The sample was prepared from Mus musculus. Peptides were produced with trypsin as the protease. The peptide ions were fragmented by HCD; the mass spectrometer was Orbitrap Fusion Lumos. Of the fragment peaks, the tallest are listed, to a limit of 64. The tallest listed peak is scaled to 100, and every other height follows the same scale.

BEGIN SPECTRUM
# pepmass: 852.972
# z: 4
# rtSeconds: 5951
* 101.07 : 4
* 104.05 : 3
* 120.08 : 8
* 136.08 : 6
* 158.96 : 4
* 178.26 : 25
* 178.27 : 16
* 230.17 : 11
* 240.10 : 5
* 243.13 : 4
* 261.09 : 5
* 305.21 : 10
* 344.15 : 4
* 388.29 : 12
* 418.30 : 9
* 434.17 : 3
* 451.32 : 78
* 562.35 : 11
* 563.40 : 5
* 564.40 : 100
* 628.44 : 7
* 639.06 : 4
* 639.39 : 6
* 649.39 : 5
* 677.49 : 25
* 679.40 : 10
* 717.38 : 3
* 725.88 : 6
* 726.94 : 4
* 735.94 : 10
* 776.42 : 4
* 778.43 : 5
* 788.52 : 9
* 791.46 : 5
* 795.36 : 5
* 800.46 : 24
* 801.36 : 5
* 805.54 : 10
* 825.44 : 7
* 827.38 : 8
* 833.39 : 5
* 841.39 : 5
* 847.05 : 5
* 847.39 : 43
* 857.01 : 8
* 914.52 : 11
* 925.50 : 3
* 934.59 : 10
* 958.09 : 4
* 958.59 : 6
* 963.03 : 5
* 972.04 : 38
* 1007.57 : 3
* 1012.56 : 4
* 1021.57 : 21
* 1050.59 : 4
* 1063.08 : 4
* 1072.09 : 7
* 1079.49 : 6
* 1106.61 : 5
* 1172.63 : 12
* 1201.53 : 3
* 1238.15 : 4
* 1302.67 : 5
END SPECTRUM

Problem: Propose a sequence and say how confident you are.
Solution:
  EK[TMTpro]SEFK[TMTpro]LELDDVTSNMEQIIK[TMTpro] [0.98]

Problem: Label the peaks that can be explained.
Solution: 101.07 (imm Q), 104.05 (imm M), 120.08 (imm F), 243.13 (int. LE), 261.09 (int. ME), 305.21 (cleaved tag), 344.15 (int. LDD), 434.17 (int. TSNM), 451.32 (y1), 562.35 (b2), 564.40 (y2), 649.39 (b3), 677.49 (y3), 679.40 (b6²⁺), 726.94 (b7-H2O²⁺), 735.94 (b7²⁺), 778.43 (b4), 788.52 (y4-NH3), 791.46 (b8-H2O²⁺), 800.46 (b8²⁺), 805.54 (y4), 857.01 (b9²⁺), 914.52 (b10²⁺), 925.50 (b5), 934.59 (y5), 963.03 (b11-H2O²⁺), 972.04 (b11²⁺), 1012.56 (b12-H2O²⁺), 1021.57 (b12²⁺), 1063.08 (b13-H2O²⁺), 1072.09 (b13²⁺), 1106.61 (b14-H2O²⁺), 1172.63 (b15²⁺), 1238.15 (b16²⁺), 1302.67 (b17²⁺)

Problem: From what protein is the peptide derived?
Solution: Myosin-6 (Myh6, Q02566), residues 1222 to 1242 (not unique: other genes encoding it, 1).

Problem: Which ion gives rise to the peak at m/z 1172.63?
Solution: m/z: 1172.63 | Ion: b15²⁺ | Description: the first 15 residues (EKSEFKLELDDVTSN), charge 2+

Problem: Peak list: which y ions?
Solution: y1, y2, y3, y4 and y5.

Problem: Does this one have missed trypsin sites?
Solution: Missed after K2 and K6; count 2.